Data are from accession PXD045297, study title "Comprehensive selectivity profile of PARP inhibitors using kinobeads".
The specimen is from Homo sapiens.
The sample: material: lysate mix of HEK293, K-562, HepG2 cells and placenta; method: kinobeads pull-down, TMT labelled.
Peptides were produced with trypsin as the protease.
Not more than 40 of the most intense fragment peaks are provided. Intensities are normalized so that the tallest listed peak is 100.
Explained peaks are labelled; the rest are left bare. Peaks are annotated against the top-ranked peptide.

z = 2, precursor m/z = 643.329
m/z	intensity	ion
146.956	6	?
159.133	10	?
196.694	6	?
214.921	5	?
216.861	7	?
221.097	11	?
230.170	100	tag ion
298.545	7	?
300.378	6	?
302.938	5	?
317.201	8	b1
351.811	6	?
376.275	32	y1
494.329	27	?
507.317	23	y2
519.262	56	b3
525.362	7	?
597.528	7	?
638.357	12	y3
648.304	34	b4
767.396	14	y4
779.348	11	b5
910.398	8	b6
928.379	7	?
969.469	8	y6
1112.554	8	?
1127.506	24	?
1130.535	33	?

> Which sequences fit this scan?
[+229.1629]-SSDEMMK[+229.1629] (confidence 99%)

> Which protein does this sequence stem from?
DNA-dependent protein kinase catalytic subunit (PRKDC, P78527), residues 875 to 881.

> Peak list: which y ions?
y1, y2, y3, y4 and y6.

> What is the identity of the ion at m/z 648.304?
Identity of m/z 648.304: b4 - the first 4 residues (SSDE), charge 1+.